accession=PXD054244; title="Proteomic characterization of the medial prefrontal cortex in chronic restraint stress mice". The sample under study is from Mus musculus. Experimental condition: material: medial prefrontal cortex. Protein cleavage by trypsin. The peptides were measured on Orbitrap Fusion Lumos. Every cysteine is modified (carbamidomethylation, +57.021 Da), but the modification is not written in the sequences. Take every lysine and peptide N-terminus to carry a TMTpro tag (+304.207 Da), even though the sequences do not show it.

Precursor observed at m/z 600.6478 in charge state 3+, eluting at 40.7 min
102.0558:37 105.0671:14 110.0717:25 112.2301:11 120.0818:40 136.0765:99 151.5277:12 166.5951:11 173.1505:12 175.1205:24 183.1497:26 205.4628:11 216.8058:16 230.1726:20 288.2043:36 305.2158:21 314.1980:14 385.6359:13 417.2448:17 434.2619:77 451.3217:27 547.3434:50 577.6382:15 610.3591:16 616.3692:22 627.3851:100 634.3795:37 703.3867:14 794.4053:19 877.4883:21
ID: ELSCESYPIELR (confidence 99%)
Mass error: +6.6 ppm; Intensity explained: 69%; Source protein: Adhesion G protein-coupled receptor L3 (Adgrl3, Q80TS3); Protein positions: 101-112; Taxon: Mus musculus; Neutral mass: 1798.922 Da; Order not shown by the fragments: S6-Y7, P8-I9
Annotated peaks:
175.12 → y1 +R
288.20 → y2 +L
417.24 → y3 +E
627.39 → y5 +PI
314.20 → y5++
877.49 → y7 +SY
434.26 → b1 +E
547.34 → b2 +L
634.38 → b3 +S
794.41 → b4 +C
610.36 → y5-NH3
616.37 → b3-H2O
102.06 → imm E
136.08 → imm Y
305.22 → intact tag